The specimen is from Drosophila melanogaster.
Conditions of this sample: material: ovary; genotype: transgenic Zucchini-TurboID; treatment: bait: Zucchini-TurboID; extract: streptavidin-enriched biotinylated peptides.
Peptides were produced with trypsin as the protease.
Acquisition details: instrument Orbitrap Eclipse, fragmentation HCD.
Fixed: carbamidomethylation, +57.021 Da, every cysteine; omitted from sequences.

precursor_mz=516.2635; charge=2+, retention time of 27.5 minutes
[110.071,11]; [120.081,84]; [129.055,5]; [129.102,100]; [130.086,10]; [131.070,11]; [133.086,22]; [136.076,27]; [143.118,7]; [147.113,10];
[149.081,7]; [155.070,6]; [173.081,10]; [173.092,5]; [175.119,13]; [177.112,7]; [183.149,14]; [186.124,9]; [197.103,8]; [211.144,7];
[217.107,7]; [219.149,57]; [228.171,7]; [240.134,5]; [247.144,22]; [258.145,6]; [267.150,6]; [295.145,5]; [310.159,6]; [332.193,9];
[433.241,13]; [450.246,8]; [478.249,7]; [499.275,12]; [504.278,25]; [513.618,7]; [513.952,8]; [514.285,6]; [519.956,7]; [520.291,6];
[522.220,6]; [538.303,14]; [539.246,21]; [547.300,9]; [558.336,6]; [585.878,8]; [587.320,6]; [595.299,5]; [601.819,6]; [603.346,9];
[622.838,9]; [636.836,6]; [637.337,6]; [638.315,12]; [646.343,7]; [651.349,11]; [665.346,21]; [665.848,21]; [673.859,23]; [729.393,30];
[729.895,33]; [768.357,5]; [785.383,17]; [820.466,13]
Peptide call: VFFVKYND
Match confidence: 60%
Assignments:
imm F 120.081
imm Y 136.076
a2+ 219.149
b2+ 247.144
y4-NH3+ 522.220
internal FVKY 538.303
y4+ 539.246
y5+ 638.315
y6-NH3+ 768.357
y6+ 785.383